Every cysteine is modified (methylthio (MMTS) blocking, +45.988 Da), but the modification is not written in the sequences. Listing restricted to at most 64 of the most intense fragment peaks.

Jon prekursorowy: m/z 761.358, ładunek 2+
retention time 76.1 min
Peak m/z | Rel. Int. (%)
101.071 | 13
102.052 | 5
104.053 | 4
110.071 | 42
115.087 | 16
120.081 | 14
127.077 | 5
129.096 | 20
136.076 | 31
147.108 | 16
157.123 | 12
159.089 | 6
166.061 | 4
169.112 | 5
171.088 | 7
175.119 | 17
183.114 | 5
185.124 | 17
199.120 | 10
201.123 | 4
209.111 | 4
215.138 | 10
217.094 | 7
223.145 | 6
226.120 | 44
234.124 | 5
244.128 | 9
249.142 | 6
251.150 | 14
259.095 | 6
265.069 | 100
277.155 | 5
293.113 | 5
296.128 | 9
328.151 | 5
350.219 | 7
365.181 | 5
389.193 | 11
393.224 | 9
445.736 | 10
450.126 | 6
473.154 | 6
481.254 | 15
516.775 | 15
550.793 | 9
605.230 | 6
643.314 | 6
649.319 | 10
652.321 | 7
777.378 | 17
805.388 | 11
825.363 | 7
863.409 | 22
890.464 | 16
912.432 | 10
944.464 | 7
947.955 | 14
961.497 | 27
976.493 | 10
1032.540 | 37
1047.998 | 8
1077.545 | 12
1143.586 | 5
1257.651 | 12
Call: LHNFHQLAAPQPC (firm)
PTMs: only the fixed ones | Elemental formula: C67H100N20O17S2 | Calculated mass: 1520.7017 Da | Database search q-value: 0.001 | Termini: one end was not made by the enzyme | Order not shown by the fragments: L1-H2, N3-H5, P10-Q11, P12-C13
Marked peaks: Imm-Q = 101.071, Imm-H = 110.071, Imm-F = 120.081, internal-PQ = 226.120, b(2) = 251.150, y(2) = 265.069, b(6) 2+ = 389.193, b(7) 2+ = 445.736, y(4)-NH3 = 473.154, b(8) 2+ = 481.254, b(9) 2+ = 516.775, b(5) = 649.319, b(6) = 777.378, b(7) = 890.464, b(8) = 961.497, b(9) = 1032.540, b(11) = 1257.651

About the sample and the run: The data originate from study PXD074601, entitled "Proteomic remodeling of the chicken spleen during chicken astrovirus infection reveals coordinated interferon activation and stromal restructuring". Sample source (organism): Gallus gallus. Experimental condition: strain: specific-pathogen-free White Leghorn; material: spleen; time: 4 days post-infection. The digest was prepared with trypsin. Instrument = Q Exactive.